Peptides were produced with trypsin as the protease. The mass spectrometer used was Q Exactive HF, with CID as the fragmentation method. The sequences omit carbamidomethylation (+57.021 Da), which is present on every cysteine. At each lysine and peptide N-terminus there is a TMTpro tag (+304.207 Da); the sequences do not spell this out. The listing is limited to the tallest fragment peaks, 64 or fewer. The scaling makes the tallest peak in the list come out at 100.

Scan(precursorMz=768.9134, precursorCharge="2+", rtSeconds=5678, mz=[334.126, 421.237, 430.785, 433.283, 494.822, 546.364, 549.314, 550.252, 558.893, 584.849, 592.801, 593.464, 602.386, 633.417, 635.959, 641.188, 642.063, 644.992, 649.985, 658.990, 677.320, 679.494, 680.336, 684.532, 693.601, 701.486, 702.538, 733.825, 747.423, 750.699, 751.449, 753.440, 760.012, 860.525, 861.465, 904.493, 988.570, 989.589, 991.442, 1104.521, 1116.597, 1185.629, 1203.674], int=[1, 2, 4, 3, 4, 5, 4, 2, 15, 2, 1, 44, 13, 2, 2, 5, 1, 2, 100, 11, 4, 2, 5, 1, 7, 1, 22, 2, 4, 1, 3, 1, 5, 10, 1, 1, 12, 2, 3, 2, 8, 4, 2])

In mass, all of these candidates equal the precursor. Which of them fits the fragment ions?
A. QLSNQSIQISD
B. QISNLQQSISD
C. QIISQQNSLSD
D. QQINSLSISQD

Answer: B (QISNLQQSISD).

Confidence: confident, 99%
Matched peaks: 677.320: y6, 991.442: y9 +SNL, 1104.521: y10 +I, 433.283: b1 +Q, 546.364: b2 +I, 747.423: b4 +SN, 860.525: b5 +L, 988.570: b6 +Q, 1116.597: b7 +Q, 1203.674: b8 +S, 1185.629: b8-18, 989.589: b6 isotope